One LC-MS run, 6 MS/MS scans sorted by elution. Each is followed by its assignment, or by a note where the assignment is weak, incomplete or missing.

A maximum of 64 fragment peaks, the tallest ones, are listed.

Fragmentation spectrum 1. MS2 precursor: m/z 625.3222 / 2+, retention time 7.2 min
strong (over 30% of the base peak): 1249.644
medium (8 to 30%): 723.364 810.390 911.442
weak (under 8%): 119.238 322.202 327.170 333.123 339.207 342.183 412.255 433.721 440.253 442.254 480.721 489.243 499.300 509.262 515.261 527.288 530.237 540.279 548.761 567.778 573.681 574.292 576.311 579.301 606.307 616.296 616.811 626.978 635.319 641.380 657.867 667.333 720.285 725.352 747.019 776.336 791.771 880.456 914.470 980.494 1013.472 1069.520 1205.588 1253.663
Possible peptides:
1. (pyro)-EKVTSGSTTTTR [unlikely]
Fragment matches:
- b7-H2O²⁺, 327.170
- b3, 339.207
- a4, 412.255
- b4, 440.253
- b5-H2O, 509.262
- b5, 527.288
- y5, 579.301
- prec-NH3²⁺, 616.811
- y7, 723.364
- y8, 810.390
- y9, 911.442
- prec, 1249.644

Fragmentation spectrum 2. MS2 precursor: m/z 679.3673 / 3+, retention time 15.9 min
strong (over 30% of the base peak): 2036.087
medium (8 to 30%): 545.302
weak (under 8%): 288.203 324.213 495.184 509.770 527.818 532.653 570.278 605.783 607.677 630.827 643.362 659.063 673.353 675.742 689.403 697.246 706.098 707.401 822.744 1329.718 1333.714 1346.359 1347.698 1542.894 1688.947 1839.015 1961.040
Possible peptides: no peptide assigned

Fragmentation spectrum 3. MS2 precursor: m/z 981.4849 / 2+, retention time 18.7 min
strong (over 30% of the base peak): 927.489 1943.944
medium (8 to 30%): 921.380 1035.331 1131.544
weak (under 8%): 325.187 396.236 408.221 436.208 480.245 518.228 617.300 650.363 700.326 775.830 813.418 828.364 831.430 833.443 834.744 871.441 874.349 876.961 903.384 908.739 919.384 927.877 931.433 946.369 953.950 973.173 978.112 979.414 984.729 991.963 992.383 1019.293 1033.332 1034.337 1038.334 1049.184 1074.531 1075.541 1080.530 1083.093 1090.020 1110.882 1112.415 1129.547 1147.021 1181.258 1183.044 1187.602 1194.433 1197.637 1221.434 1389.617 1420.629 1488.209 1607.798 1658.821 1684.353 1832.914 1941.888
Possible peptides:
1. EPQVYTLPPSRE(cam)EMTK [unlikely]
2. EPQVYTLPPSREE(cam)MTK [unlikely]
3. EPQVYTLPPSREEM(cam)TK [unlikely]
Positional isomers that this scan does not fully resolve.
Fragment matches, assuming the first:
- b5, 617.300
- b6-H2O, 700.326
- b7-H2O, 813.418
- b7, 831.430
- y9, 1131.544
- y13, 1607.798
- y15, 1832.914

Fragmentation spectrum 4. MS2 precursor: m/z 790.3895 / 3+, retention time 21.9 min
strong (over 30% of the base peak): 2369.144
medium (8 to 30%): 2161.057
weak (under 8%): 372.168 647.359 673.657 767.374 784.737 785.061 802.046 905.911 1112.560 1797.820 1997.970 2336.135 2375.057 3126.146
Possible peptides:
1. AHYGGFTVQNEANKYQISVN(deam)K [unlikely]
2. AHYGGFTVQN(deam)EANKYQISVNK [unlikely]
3. AHYGGFTVQNEAN(deam)KYQISVNK [unlikely]
4. AHYGGFTVQ(deam)NEANKYQISVNK [unlikely]
Positional isomers that this scan does not fully resolve.
Fragment matches, assuming the first:
- b3, 372.168
- y18, 1997.970
- y19, 2161.057
- prec, 2369.144

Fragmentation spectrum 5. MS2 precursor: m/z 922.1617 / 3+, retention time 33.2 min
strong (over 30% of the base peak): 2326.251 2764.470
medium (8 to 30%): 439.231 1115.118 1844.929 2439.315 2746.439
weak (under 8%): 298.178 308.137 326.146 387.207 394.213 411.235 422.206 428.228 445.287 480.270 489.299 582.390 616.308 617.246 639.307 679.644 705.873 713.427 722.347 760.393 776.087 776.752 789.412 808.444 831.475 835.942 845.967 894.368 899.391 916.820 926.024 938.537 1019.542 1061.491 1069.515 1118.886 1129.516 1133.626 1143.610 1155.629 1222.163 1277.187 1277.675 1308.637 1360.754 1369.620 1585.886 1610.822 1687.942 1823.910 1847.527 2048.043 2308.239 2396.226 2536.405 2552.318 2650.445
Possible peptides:
1. NPNLPPETVDSLKNILTSNN(deam)IDVKK [possible]
2. NPNLPPETVDSLKNILTSN(deam)NIDVKK [possible]
Positional isomers that this scan does not fully resolve.
Protein: Apolipoprotein D (APOD, P05090) | Location: 152-176
Fragment matches, assuming the first:
- b3-H2O, 308.137
- b3, 326.146
- a4, 411.235
- b4-NH3, 422.206
- b4, 439.231
- y4, 489.299
- b6-NH3, 616.308
- b14²⁺, 760.393
- y9, 1019.542
- y20²⁺, 1115.118
- y23²⁺, 1277.187
- y15, 1687.942
- b19, 2048.043
- y21-H2O, 2308.239
- y21, 2326.251
- y22, 2439.315
- y24, 2650.445
- prec, 2764.470

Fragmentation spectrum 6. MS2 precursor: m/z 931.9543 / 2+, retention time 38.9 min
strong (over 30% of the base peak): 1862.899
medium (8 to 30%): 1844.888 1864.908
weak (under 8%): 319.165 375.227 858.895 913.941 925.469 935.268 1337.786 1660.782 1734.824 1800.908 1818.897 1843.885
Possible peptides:
1. EQLKAVMDDFAAFVEK, carrying a sodium ion in place of a proton (+21.982 Da) at an undetermined site [possible]
Fragment matches:
- y3, 375.227
- b15²⁺, 858.895
- prec, 1862.899

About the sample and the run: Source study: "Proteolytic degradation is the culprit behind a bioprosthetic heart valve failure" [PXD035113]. The sample comes from Homo sapiens. The peptides come from proteins digested with trypsin. Instrument: maXis.